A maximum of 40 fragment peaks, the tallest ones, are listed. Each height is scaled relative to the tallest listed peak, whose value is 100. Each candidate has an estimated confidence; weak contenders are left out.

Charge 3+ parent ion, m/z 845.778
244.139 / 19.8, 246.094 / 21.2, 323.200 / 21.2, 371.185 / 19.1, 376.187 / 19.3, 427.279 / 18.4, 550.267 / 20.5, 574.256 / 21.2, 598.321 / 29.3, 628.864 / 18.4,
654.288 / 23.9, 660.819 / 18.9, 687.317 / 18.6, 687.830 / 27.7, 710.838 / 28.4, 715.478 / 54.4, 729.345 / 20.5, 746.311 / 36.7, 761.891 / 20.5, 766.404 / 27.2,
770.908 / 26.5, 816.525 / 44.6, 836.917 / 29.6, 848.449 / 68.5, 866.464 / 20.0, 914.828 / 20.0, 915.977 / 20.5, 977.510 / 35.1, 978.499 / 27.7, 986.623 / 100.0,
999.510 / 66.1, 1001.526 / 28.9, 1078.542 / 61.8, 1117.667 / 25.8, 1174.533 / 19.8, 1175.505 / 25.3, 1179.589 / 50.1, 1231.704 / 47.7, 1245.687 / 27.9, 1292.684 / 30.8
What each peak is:
848.449: y7+
977.510: y8+ +E
1078.542: y9+ +T
1179.589: y10+ +T
1292.684: y11+ +L
598.321: b6+
999.510: b11+
Proposed peptides: {"VALENAASVSGMLLTTEC[+57.0215]VITEVK": "90%"}
Elemental formula: C108H187N27O38S2
Explained intensity: 27%
Measured neutral mass: 2534.312 Da
Order not shown by the fragments: V1-A6, A7-G11, M12-L13, C18-K24

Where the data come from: The sample under study is from Chryseobacterium nematophagum. Experimental condition: material: culture supernatant (secreted proteins); time: overnight culture; extract: TCA precipitation. Protease used: trypsin. Spectra were acquired on timsTOF HT.